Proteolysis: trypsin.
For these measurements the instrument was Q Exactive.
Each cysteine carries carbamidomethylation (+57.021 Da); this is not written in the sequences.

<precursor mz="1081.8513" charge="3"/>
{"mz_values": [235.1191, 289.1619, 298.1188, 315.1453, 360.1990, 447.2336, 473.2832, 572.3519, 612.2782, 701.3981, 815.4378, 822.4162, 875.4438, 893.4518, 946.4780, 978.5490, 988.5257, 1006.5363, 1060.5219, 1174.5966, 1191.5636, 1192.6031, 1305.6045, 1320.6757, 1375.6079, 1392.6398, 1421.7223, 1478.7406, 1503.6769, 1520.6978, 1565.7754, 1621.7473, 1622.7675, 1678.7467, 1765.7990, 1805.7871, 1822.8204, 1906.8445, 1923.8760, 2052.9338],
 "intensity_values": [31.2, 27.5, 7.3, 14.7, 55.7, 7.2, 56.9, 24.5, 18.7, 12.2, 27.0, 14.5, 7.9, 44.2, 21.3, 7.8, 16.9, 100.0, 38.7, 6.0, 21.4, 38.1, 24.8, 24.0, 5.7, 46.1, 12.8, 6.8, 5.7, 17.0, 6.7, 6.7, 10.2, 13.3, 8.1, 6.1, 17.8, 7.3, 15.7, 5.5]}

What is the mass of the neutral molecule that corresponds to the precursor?
A neutral mass of 3242.532 Da follows from (m/z − 1.00728) × 3.

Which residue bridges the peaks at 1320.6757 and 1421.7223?
Gap 101.0466: threonine (T), residue mass 101.0477.

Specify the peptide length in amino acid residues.
Residue count: 29.

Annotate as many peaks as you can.
- 235.1191: b2
- 289.1619: y2
- 315.1453: internal-WQ
- 360.1990: y3
- 447.2336: b8 2+
- 473.2832: y4
- 572.3519: y5
- 612.2782: b5
- 701.3981: y6
- 815.4378: y7
- 822.4162: b7
- 875.4438: b8-H2O
- 893.4518: b8
- 946.4780: y8
- 978.5490: a9
- 988.5257: b9-H2O
- 1006.5363: b9
- 1060.5219: y9
- 1174.5966: b10-H2O
- 1191.5636: y10
- 1305.6045: y11
- 1320.6757: b11
- 1375.6079: y12-NH3
- 1392.6398: y12
- 1421.7223: b12
- 1478.7406: b13
- 1503.6769: y13-NH3
- 1520.6978: y13
- 1565.7754: b14
- 1621.7473: y14
- 1622.7675: y14 M+1
- 1765.7990: y16
- 1805.7871: y17-NH3
- 1822.8204: y17
- 1906.8445: y18-NH3
- 1923.8760: y18

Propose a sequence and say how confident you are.
HPTEFPLAIWQTGSGTQSNMNMNEVLANR, very strong

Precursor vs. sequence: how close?
Calculated m/z: 1081.8485; error: +2.6 ppm.